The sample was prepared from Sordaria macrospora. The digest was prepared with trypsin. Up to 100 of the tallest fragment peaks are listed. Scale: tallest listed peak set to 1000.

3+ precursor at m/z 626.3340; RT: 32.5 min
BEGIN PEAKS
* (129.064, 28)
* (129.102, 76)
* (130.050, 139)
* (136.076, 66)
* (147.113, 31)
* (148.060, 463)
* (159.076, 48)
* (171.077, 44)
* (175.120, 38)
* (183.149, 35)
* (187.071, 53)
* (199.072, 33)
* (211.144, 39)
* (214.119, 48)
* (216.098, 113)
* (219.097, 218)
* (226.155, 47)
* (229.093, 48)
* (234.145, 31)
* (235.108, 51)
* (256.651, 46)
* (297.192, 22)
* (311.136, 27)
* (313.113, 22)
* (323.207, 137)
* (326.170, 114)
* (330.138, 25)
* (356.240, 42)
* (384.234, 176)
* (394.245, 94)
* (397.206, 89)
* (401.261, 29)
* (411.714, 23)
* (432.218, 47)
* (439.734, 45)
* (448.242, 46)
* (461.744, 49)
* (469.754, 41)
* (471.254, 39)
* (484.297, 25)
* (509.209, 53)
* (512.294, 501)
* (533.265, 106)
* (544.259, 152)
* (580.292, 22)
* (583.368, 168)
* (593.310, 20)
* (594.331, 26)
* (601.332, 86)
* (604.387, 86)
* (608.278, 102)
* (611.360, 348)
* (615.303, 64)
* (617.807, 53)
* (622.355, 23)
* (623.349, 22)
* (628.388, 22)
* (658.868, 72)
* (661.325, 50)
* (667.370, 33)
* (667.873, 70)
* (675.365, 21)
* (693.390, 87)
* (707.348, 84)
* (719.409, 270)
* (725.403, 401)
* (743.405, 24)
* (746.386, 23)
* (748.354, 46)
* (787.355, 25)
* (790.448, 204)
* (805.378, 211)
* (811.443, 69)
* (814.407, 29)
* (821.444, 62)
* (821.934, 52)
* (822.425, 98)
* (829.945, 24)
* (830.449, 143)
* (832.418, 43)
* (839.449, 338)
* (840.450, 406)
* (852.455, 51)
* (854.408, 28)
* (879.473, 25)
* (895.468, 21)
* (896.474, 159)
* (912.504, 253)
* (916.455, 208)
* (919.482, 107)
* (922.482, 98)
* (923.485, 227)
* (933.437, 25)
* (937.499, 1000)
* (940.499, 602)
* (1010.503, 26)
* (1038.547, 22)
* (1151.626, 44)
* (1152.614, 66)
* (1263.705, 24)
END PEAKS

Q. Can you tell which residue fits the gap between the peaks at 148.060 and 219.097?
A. The distance between the peaks is 71.037, which fits the residue mass of alanine (A), 71.037.

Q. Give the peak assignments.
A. {"148.060": "y1", "219.097": "y2", "544.259": "y5", "615.303": "y6", "743.405": "y7", "840.450": "y8", "937.499": "y9", "1038.547": "y10", "384.234": "b4", "512.294": "b5", "256.651": "b5(2+)", "611.360": "b6", "725.403": "b7", "839.449": "b8", "940.499": "b9", "667.370": "b13(2+)", "829.945": "b16(2+)", "130.050": "y1-18", "919.482": "y9-18", "594.331": "b6-17", "821.444": "b8-18", "822.425": "b8-17", "411.714": "b8-17(2+)", "922.482": "b9-18", "461.744": "b9-18(2+)", "623.349": "b12-17(2+)", "658.868": "b13-17(2+)", "356.240": "a4", "484.297": "a5", "583.368": "a6", "912.504": "a9", "159.076": "internal DA-28", "183.149": "internal PL-28", "187.071": "internal DA", "211.144": "internal PL", "214.119": "internal VN", "216.098": "internal NT", "226.155": "internal PK", "229.093": "internal NN", "297.192": "internal PKA", "323.207": "internal PPK", "326.170": "internal PLD", "330.138": "internal NNT", "394.245": "internal PPKA", "397.206": "internal APLD", "622.355": "internal PKAPLD"}

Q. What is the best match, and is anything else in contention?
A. RGGIQVNNTPPKAPLDAE, 0.99